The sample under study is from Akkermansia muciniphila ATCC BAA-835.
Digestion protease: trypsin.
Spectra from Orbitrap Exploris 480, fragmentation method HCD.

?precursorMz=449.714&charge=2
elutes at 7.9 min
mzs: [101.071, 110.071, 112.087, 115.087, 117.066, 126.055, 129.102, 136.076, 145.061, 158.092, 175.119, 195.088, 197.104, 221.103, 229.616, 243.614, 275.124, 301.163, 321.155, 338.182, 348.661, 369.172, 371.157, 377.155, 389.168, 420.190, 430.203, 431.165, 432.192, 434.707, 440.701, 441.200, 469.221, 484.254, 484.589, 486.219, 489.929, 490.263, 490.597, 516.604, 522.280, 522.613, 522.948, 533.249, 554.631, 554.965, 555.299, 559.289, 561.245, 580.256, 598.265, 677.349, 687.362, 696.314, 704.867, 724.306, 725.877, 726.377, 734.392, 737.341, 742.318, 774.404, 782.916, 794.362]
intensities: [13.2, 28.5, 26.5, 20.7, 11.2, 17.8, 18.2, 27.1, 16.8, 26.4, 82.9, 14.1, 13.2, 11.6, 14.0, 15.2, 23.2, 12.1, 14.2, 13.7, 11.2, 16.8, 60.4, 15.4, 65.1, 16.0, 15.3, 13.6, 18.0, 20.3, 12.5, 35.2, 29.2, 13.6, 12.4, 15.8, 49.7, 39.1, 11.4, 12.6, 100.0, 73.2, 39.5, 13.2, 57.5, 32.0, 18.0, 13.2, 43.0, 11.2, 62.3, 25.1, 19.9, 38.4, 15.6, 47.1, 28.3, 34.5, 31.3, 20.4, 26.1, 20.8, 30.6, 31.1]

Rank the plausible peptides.
SGREMYR (firm)

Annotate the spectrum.
y1 = 175.119; y4 = 598.265; b6 = 724.306; b5 = 561.245; a6 = 696.314; precursor-NH3++ = 441.200; y6-NH3 = 794.362; y3 = 469.221; imm. Y = 136.076; imm. R-NH3 = 112.087; y1-NH3 = 158.092; y5-NH3 = 737.341; b2 = 145.061; y5-NH3++ = 369.172; b4 = 430.203; y2-NH3 = 321.155; y2 = 338.182; a5 = 533.249; b3 = 301.163; a2 = 117.066; y4-H2O = 580.256

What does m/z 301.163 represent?
The peak at m/z 301.163 comes from b3, that is, the first 3 residues (SGR), charge 1+.